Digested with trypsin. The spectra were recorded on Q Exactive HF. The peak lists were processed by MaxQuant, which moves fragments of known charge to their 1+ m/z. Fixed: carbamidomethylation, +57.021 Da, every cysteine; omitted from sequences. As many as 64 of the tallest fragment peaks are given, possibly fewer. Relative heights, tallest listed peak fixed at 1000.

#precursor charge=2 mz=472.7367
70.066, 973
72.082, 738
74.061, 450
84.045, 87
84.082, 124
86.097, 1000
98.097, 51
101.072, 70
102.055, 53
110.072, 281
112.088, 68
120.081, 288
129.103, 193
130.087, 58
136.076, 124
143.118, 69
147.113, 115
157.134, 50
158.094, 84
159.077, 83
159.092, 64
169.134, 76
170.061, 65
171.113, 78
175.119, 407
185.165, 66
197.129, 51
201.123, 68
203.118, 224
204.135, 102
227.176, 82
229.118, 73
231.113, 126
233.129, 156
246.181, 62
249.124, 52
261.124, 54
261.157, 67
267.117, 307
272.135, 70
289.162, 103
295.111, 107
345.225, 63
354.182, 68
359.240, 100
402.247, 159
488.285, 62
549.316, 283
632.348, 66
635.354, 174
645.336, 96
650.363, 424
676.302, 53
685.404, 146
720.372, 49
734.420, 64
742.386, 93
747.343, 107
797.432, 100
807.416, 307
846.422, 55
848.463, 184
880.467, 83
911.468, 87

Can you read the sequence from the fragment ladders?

Neutral mass 943.459 Da (precursor m/z 472.7367, 2+).

Starting from water plus a proton (19.018), the y series reads from the C-terminus:
y1 175.119: +156.101 = R
y2 289.162: +114.043 = N
y3 402.247: +113.085 = L/I
y4 549.316: +147.069 = F
y5 650.363: +101.047 = T
y6 797.432: +147.069 = F
From the final y ion to the full peptide (MH+): 147.03 = M(+15.99)

Peptide matched to the spectrum: M(ox)FTFINR, computed mass 943.459 Da. The ladders do not distinguish L from I.

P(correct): 99%
What each peak is: 74.061 [immonium T]; 86.097 [immonium L/I]; 112.088 [immonium R-NH3]; 120.081 [immonium F]; 158.094 [y1-NH3]; 175.119 [y1]; 231.113 [b2-CH4SO]; 267.117 [a2]; 272.135 [y2-NH3]; 289.162 [y2]; 295.111 [b2]; 402.247 [y3]; 549.316 [y4]; 632.348 [y5-H2O]; 650.363 [y5]; 797.432 [y6]